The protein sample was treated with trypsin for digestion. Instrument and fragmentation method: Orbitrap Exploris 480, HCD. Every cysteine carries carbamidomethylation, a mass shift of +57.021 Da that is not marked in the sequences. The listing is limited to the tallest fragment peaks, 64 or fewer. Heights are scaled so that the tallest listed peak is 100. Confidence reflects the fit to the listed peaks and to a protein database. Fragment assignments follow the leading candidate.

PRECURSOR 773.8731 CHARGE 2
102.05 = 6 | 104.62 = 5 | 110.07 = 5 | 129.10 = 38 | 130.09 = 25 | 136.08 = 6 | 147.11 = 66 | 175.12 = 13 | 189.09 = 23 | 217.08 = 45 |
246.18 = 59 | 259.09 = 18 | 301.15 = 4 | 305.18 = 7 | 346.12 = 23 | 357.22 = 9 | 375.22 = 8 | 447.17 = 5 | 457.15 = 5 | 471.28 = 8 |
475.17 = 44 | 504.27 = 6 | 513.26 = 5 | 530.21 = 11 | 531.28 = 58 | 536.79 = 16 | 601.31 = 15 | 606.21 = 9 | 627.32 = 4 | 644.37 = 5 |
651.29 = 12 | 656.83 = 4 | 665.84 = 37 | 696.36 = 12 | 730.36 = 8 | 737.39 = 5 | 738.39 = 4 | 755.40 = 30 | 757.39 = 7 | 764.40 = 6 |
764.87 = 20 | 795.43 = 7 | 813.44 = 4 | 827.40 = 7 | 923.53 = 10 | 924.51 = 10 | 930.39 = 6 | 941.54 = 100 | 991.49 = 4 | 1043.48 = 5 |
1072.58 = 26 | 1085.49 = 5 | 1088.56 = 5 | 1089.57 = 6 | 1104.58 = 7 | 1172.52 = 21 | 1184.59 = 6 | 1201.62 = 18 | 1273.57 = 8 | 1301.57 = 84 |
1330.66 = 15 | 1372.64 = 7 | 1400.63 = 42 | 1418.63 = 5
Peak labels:
m/z 147.11: y1
m/z 246.18: y2
m/z 375.22: y3
m/z 504.27: y4
m/z 941.54: y8
m/z 471.28: y8^2
m/z 1072.58: y9
m/z 536.79: y9^2
m/z 1201.62: y10
m/z 601.31: y10^2
m/z 1330.66: y11
m/z 665.84: y11^2
m/z 730.36: y12^2
m/z 217.08: b2
m/z 346.12: b3
m/z 475.17: b4
m/z 606.21: b5
m/z 930.39: b8
m/z 1043.48: b9
m/z 1172.52: b10
m/z 1301.57: b11
m/z 651.29: b11^2
m/z 1400.63: b12
m/z 129.10: y1-18
m/z 130.09: y1-17
m/z 357.22: y3-18
m/z 923.53: y8-18
m/z 924.51: y8-17
m/z 1184.59: y10-17
m/z 656.83: y11-18^2
m/z 189.09: a2
m/z 447.17: a4
m/z 1273.57: a11
m/z 1372.64: a12
m/z 764.87: precursor-18^2
m/z 259.09: int EE
m/z 696.36: int PARIEE
m/z 102.05: imm(E)
Call: SEEEMPARIEEVK, moderate or SEEEMPARLEEVK, very weak